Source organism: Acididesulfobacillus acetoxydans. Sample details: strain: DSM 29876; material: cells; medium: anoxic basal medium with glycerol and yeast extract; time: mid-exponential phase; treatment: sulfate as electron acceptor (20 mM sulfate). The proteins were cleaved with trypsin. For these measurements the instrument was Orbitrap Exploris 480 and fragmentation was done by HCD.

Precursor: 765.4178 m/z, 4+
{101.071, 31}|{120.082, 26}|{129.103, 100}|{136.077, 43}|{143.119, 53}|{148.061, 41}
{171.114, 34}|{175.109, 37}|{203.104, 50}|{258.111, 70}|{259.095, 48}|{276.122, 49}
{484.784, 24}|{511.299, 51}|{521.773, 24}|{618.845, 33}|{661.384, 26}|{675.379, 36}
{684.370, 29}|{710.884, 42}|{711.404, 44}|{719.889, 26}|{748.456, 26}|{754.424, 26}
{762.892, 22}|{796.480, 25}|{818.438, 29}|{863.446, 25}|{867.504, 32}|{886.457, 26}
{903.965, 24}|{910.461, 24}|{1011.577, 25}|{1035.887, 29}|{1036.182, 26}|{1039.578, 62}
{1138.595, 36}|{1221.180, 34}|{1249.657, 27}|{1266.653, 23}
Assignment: TTPLRQVATAVGDGALAAVQVEKYLTEQE (0.90)
Modifications: none; Error: +14.3 ppm; Intensity explained: 58%; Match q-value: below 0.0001; Protein match: Thioredoxin reductase (DEACI_2540, A0A8S0X5R1); Residues: 276-304; Species: Acididesulfobacillus acetoxydans; Observed mass: 3057.642 Da; Order not shown by the fragments: P3-V7, V11-G14, L16-V19, Q20-E22, K23-E27
Ions assigned:
| m/z | ion |
|---|---|
| 148.061 | y1 |
| 276.122 | y2 |
| 910.461 | y7 |
| 1266.653 | y10 |
| 203.104 | b2 |
| 796.480 | b7 |
| 867.504 | b8 |
| 484.784 | b9++ |
| 1039.578 | b10 |
| 684.370 | b14++ |
| 719.889 | b15++ |
| 258.111 | y2-H2O |
| 259.095 | y2-NH3 |
| 511.299 | b10-H2O++ |
| 675.379 | b14-H2O++ |
| 710.884 | b15-H2O++ |
| 175.109 | a2 |
| 143.119 | internal-VA-CO |
| 171.114 | internal-VA |
| 101.071 | Q immonium |
| 136.077 | Y immonium |